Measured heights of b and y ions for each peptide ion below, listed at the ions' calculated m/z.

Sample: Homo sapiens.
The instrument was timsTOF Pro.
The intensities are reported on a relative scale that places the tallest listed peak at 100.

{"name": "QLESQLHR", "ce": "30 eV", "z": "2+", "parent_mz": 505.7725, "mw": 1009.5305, "peak_mz": [312.178, 425.262, 553.320, 586.283, 640.353, 699.367, 769.395, 882.479], "relInt": [32, 27, 27, 13, 68, 43, 100, 22], "ion": ["y2", "y3", "y4", "b5", "y5", "b6", "y6", "y7"]}

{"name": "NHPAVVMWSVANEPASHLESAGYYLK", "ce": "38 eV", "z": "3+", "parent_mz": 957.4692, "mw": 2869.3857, "peak_mz": [252.109, 420.199, 468.231, 511.747, 519.267, 590.803, 618.336, 634.320, 643.345, 653.822, 714.382, 718.343, 718.364, 749.376, 782.886, 801.414, 875.426, 930.457, 935.456, 968.476, 1022.488, 1035.497, 1043.541, 1061.516, 1079.013, 1121.556, 1127.036, 1176.570, 1180.600, 1192.593, 1224.574, 1226.104, 1306.105, 1310.149, 1435.679, 1435.722], "relInt": [100, 58, 76, 100, 32, 55, 57, 62, 56, 65, 33, 50, 49, 67, 76, 28, 60, 40, 41, 35, 69, 72, 33, 54, 67, 40, 43, 64, 37, 33, 40, 85, 41, 57, 44, 27], "ion": ["b2", "b4", "b8++", "b9++", "b5", "y10++", "b6", "y11++", "y5", "b12++", "y6", "b13++", "y13++", "b7", "y14++", "y7", "y16++", "y8", "b8", "y18++", "b9", "b19++", "y9", "y19++", "b20++", "b10", "y20++", "y21++", "y10", "b11", "b23++", "y22++", "b24++", "y24++", "b13", "y13"]}

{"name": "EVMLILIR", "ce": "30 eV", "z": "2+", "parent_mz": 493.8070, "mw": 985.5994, "peak_mz": [229.118, 360.159, 401.287, 514.371, 627.455, 758.496], "relInt": [35, 17, 50, 72, 51, 100], "ion": ["b2", "b3", "y3", "y4", "y5", "y6"]}

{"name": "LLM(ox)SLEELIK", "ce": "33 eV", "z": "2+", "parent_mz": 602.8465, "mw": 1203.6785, "peak_mz": [227.175, 373.281, 374.211, 461.243, 502.324, 574.327, 631.366, 831.482, 978.518, 1091.602], "relInt": [100, 61, 56, 51, 63, 41, 7, 51, 67, 43], "ion": ["b2", "y3", "b3", "b4", "y4", "b5", "y5", "y7", "y8", "y9"]}

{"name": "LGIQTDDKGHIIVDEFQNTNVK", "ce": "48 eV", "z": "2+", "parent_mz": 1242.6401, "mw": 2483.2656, "peak_mz": [412.255, 461.272, 513.303, 703.373, 743.357, 850.442, 871.452, 979.484, 1094.511, 1178.616, 1193.580, 1291.700, 1505.796], "relInt": [100, 27, 23, 62, 73, 43, 63, 52, 57, 63, 73, 53, 16], "ion": ["b4", "y4", "b5", "y6", "b7", "y7", "b8", "y8", "y9", "b11", "y10", "b12", "b14"]}

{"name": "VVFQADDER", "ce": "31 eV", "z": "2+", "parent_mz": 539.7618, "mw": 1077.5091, "peak_mz": [304.162, 419.188, 605.253, 733.311, 880.380, 979.448], "relInt": [67, 42, 100, 92, 78, 30], "ion": ["y2", "y3", "y5", "y6", "y7", "y8"]}

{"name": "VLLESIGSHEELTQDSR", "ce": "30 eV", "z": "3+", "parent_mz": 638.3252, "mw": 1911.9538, "peak_mz": [262.151, 455.286, 505.237, 557.760, 606.284, 629.787, 686.329, 729.845, 794.366, 848.411, 850.908, 907.450, 977.453, 1194.600, 1258.566], "relInt": [70, 18, 43, 85, 46, 56, 77, 84, 63, 39, 72, 100, 61, 48, 52], "ion": ["y2", "b4", "y4", "y9++", "y5", "y11++", "y12++", "y13++", "y14++", "y7", "y15++", "y16++", "y8", "b11", "y11"]}